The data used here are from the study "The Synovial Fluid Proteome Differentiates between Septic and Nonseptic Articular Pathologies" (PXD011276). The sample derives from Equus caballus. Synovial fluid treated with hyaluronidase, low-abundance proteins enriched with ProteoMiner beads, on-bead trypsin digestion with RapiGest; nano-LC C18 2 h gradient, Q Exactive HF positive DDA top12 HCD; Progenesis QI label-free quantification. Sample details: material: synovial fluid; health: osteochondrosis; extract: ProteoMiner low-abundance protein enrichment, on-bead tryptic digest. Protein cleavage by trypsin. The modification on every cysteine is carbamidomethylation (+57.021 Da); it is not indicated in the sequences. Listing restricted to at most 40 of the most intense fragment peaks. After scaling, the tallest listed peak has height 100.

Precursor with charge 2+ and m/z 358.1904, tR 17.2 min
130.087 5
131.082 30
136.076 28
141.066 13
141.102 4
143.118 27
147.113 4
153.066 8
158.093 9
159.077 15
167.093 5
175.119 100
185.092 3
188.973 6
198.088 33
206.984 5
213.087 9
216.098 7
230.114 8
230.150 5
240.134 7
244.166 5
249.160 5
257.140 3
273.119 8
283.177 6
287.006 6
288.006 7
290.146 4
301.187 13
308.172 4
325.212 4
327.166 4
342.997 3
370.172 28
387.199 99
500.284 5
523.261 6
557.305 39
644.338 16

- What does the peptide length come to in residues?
  Residue count: 7.

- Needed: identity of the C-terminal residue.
  That is arginine (R).

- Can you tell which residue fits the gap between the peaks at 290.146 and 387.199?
  Here the gap is 97.053, a match for proline (P) with its residue mass of 97.053.

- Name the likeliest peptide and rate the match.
  ASGIPDR
Conf.: 0.99

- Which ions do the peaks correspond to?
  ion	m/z
a_2	131.082
b_2-H2O	141.066
y_1-NH3	158.093
b_2	159.077
y_1	175.119
internal-PD-CO	185.092
b_3-H2O	198.088
internal-PD	213.087
b_3	216.098
y_2-NH3	273.119
y_2	290.146
y_3-NH3	370.172
y_3	387.199
y_4	500.284
y_5	557.305
y_6	644.338

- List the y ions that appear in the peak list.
  y1, y2, y3, y4, y5 and y6.

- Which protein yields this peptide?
  Ig-like domain-containing protein (F6Z4A7), residues 137 to 143 (shared; other genes: 5).

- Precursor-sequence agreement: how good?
  The theoretical value, m/z 358.1903, yields a relative error of +0.3 ppm.